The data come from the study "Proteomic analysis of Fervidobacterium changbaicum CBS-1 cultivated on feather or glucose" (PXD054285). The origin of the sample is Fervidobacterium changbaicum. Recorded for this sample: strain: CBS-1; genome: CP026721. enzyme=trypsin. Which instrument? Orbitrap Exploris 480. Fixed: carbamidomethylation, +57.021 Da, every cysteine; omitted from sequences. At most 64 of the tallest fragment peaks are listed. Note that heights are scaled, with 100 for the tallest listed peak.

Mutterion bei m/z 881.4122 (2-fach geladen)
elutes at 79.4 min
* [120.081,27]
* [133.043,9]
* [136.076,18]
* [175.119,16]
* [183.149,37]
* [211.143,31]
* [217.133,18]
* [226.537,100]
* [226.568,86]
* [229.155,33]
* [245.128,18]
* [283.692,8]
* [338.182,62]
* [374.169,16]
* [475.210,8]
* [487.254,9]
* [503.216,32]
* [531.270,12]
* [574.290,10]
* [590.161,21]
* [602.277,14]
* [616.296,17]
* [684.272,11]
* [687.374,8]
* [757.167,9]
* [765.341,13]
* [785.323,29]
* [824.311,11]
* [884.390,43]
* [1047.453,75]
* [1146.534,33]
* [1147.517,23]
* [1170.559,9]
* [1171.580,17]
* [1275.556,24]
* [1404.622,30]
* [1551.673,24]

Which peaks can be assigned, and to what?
[(120.081, "imm. F"), (133.043, "imm. C(cam)"), (136.076, "imm. Y"), (175.119, "y1"), (183.149, "a2"), (211.143, "b2"), (217.133, "int. PF-28"), (245.128, "int. PF"), (338.182, "y2"), (374.169, "int. PFE"), (487.254, "b4"), (503.216, "int. PFEE"), (602.277, "int. PFEEV"), (616.296, "b5"), (684.272, "y5"), (765.341, "int. PFEEVY"), (785.323, "y6"), (884.390, "y7"), (1047.453, "y8"), (1275.556, "y10"), (1551.673, "y12")]

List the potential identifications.
LPFEEVYVTCADYR, 0.99

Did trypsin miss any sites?
None.

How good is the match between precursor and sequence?
Calculation gives m/z 881.4113, hence an error of +1.1 ppm.

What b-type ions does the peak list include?
b2, b4 and b5.

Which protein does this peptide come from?
Methylthioribose-1-phosphate isomerase (mtnA, A0ABX5QT76), residues 30 to 43.